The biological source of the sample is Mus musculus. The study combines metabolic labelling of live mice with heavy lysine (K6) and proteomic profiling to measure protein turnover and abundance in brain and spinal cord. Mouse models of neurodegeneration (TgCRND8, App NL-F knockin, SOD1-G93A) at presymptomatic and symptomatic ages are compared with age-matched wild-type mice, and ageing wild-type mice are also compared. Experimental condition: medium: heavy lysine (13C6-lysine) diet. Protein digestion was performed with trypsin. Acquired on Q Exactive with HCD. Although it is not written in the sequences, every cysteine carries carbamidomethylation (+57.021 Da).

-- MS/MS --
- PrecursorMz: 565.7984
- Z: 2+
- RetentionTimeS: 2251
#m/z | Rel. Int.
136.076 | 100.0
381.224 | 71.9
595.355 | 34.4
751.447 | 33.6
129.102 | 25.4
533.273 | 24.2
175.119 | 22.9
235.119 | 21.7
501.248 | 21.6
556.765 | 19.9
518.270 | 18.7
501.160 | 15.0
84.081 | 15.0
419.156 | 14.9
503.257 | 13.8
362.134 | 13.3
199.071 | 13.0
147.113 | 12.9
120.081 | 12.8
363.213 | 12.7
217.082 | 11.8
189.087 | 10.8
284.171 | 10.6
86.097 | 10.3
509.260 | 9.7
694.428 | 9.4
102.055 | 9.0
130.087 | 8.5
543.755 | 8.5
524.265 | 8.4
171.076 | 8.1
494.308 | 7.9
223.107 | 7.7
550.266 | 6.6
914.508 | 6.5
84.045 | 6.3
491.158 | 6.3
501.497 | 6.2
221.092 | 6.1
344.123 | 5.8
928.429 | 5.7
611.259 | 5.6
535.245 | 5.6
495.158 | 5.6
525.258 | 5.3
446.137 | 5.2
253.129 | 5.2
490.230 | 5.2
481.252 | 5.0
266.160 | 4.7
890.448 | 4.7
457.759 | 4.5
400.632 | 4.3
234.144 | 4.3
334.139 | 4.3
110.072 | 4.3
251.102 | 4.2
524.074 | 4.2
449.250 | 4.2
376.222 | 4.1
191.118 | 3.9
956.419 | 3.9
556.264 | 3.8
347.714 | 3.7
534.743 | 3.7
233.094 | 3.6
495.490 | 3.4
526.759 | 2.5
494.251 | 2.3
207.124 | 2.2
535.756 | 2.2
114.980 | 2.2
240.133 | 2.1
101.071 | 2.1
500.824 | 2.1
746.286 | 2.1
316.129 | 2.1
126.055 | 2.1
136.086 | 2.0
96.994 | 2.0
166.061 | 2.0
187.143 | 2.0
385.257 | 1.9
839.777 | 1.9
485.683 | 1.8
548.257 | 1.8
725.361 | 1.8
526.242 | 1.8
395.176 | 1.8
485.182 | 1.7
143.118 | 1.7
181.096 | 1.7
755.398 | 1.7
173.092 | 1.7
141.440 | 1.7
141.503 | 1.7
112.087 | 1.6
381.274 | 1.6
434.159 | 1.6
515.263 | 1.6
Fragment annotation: immonium E-H2O (84.045) | immonium K-NH3 (84.081) | immonium L/I (86.097) | a1 (102.055) | immonium H (110.072) | y1-H2O (129.102) | y1-NH3 (130.087) | immonium Y (136.076) | y1 (147.113) | a2 (189.087) | b2-H2O (199.071) | internal PH-CO (207.124) | b2 (217.082) | internal YG (221.092) | internal SY-CO (223.107) | internal SY-H2O (233.094) | internal PH (235.119) | internal SY (251.102) | y2-H2O (266.160) | y2 (284.171) | y6++ (347.714) | b3-H2O (362.134) | y3-H2O (363.213) | y7++ (376.222) | y3 (381.224) | b4-H2O (419.156) | y8-NH3++ (449.250) | y8++ (457.759) | y4 (494.308) | y5 (595.355) | y6 (694.428) | y7 (751.447) | y8 (914.508)
Best match: ESYGVTLPHK - high, 99%
Modified residues: none
Formula: C51H79N13O16
Monoisotopic mass: 1129.5768 Da
Precursor mass error: +4.8 ppm
Source protein: OCIA domain-containing protein 1 (Ociad1, Q9CRD0)
Residues: 210-219
Protein's organism: Mus musculus
Order not shown by the fragments: E1-S2